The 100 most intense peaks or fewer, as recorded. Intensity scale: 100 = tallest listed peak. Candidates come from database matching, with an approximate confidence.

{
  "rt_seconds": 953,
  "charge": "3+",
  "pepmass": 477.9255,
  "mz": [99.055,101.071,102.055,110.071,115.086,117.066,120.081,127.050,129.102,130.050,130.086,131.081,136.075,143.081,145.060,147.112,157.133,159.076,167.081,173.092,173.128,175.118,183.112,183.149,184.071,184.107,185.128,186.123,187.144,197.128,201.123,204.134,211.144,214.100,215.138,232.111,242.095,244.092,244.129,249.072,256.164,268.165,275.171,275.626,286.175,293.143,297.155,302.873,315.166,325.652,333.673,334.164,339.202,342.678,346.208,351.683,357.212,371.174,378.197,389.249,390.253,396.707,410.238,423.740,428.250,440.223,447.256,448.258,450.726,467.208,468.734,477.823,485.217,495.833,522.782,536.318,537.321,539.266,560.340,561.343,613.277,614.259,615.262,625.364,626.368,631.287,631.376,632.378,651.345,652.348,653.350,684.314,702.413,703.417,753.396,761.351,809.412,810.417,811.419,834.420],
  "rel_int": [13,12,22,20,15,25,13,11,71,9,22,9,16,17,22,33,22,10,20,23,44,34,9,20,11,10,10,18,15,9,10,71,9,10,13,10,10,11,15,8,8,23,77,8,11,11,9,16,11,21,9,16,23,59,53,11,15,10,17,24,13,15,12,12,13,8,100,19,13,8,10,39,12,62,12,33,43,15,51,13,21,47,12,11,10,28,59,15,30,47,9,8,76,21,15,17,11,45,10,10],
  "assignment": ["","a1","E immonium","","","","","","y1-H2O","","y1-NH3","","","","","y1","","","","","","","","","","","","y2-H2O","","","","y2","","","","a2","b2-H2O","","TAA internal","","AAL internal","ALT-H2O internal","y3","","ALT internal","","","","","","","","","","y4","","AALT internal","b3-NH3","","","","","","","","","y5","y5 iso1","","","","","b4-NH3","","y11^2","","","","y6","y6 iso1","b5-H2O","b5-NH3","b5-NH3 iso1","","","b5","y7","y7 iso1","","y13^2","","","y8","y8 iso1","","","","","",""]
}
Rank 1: QMKNEVAALTAAGK
Reliability: 99%
Formula: C60H106N18O20S
Error: -0.3 ppm
Bond coverage: 11 of 13
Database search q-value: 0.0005
From protein: ATP synthase F(1) complex subunit gamma, mitochondrial (Atp5f1c, Q91VR2)
Observed mass: 1430.755 Da

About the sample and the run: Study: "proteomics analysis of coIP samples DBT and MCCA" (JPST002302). The sample was taken from Mus musculus. Enzymatic digestion was performed using trypsin. Tandem mass spectra were obtained on Q Exactive by means of HCD fragmentation.